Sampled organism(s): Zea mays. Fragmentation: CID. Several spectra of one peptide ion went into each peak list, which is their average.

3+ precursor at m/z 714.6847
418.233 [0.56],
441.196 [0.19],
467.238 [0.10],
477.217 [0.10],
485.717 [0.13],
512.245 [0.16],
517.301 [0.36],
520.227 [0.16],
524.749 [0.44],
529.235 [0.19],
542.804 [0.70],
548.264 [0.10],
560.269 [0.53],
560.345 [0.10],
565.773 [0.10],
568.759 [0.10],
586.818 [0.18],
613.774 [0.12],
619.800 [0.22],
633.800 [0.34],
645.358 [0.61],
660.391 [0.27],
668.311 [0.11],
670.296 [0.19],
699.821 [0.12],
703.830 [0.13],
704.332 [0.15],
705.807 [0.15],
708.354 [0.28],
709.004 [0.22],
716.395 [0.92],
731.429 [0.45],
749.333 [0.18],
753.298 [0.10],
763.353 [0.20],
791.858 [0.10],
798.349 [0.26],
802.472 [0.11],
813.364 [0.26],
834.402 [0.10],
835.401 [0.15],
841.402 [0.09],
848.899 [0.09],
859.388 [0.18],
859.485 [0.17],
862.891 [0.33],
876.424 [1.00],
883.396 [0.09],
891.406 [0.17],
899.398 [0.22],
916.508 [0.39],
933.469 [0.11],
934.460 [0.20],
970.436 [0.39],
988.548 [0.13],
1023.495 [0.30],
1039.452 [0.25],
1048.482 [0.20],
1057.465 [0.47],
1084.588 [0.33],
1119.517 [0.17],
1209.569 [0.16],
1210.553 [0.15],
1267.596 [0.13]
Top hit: VHKPDADAVDAFC(cam)AQVGVSR
Assignment confidence: 99%
Runners-up: none in contention
PTMs: carbamidomethylation on C13
Formula: C91H144N28O30S
Cleavages seen: 11 of 19
Residues whose order the peaks leave open: V1-D7, V18-R20
Peak labels: 418.233 y4, 467.238 b9 2+, 512.245 y9 2+, 517.301 y5, 524.749 b10 2+, 560.269 b11 2+, 633.800 b12 2+, 645.358 y6, 709.004 prec-NH3 3+, 716.395 y7, 749.333 b14 2+, 763.353 b7, 813.364 b15 2+, 834.402 b8, 859.388 y8-NH3, 862.891 b16 2+, 876.424 y8, 891.406 b17 2+, 933.469 b9, 1023.495 y9, 1048.482 b10, 1119.517 b11, 1209.569 y11, 1210.553 y11 iso1